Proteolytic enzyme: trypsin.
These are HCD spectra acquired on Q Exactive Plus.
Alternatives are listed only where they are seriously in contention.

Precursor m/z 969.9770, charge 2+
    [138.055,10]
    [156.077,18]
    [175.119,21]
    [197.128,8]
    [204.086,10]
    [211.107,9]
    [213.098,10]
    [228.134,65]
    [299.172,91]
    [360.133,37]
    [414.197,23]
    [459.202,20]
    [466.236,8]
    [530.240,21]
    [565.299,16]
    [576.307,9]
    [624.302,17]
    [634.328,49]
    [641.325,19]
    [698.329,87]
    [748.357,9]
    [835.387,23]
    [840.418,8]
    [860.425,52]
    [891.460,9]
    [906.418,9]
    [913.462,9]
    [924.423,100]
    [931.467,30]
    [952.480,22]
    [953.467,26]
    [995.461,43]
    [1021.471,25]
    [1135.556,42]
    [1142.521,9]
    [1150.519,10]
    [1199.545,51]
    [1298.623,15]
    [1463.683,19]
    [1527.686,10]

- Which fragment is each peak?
  156.077 -> y1+ +H | 213.098 -> y2+ +G | 360.133 -> y3+ +M[Oxidation] | 459.202 -> y4+ +V | 530.240 -> y5+ +A | 698.329 -> y7+ +PA | 924.423 -> y9+ +PE | 995.461 -> y10+ +A | 1142.521 -> y11+ +F | 1199.545 -> y12+ +G | 1298.623 -> y13+ +V | 1527.686 -> y15+ +ND | 228.134 -> b2+ +VQ | 299.172 -> b3+ +A | 641.325 -> b6+ +LND | 634.328 -> y7-CH4SO+ | 860.425 -> y9-CH4SO+ | 906.418 -> y9-H2O+ | 931.467 -> y10-CH4SO+ | 1135.556 -> y12-CH4SO+ | 1463.683 -> y15-CH4SO+ | 211.107 -> b2-NH3+ | 624.302 -> b6-NH3+ | 414.197 -> int. ALND | 565.299 -> int. PEPAAV

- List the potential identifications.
    VQALNDVGFAPEPAAVM[Oxidation]GH (confidence 0.99)

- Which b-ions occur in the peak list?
  b2, b3 and b6.

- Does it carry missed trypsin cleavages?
  There are none.

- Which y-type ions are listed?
  y1, y2, y3, y4, y5, y7, y9, y10, y11, y12, y13 and y15.

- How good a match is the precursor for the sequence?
  The calculated m/z equals 969.9726; accordingly, the error equals +4.6 ppm.